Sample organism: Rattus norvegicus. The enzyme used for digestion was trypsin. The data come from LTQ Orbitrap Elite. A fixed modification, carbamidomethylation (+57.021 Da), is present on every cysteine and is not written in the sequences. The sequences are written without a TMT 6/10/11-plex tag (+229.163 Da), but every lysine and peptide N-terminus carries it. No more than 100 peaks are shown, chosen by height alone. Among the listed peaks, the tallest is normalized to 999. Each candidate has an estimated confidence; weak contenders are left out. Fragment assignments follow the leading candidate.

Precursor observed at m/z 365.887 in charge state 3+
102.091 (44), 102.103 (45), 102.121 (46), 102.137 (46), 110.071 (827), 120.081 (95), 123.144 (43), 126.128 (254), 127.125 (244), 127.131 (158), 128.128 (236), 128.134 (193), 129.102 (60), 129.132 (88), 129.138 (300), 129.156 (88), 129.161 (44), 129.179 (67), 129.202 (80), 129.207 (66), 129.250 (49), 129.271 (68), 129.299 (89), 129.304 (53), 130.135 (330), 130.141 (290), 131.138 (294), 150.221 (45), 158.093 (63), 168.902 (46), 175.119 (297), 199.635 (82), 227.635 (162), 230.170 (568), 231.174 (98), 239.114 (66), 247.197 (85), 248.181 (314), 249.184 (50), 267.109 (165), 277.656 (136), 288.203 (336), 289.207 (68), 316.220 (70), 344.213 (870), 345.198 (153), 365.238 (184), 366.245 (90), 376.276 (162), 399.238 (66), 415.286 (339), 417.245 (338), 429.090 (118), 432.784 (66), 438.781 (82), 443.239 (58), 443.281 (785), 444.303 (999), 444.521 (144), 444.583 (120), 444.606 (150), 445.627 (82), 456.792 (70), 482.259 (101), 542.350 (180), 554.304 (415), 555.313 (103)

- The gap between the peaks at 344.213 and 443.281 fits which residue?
  The gap is 99.068, which matches valine (V), residue mass 99.068.

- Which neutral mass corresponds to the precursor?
  Computed: 1094.639 Da. Method: (m/z − 1.00728) × 3.

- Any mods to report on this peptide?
  No modification to report.

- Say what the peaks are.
    344.213 b1
  110.071 immonium H
  443.281 b2
  230.170 cleaved tag
  554.304 y4
  415.286 a2
  417.245 y3
  288.203 y2
  130.135 reporter
  129.138 reporter
  175.119 y1
  131.138 reporter
  130.141 reporter
  126.128 reporter
  127.125 reporter
  128.128 reporter
  128.134 reporter
  542.350 b3
  267.109 internal HE
  127.131 reporter
  277.656 y4^2
  555.313 y4 13C
  231.174 cleaved tag 13C
  129.132 reporter
  316.220 a1
  289.207 y2 13C
  239.114 internal HE-28
  399.238 y3-18
  158.093 y1-17

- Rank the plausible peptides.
  NVVHELR
Confidence: confident

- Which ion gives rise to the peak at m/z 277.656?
  For m/z 277.656, the assignment is y4^2: the last 4 residues (HELR), charge 2+.

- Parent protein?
  Cytoplasmic dynein 1 heavy chain 1 (Dync1h1, P38650), residues 955 to 961 (other genes whose proteins hold it: 1).

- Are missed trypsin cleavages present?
  There are none.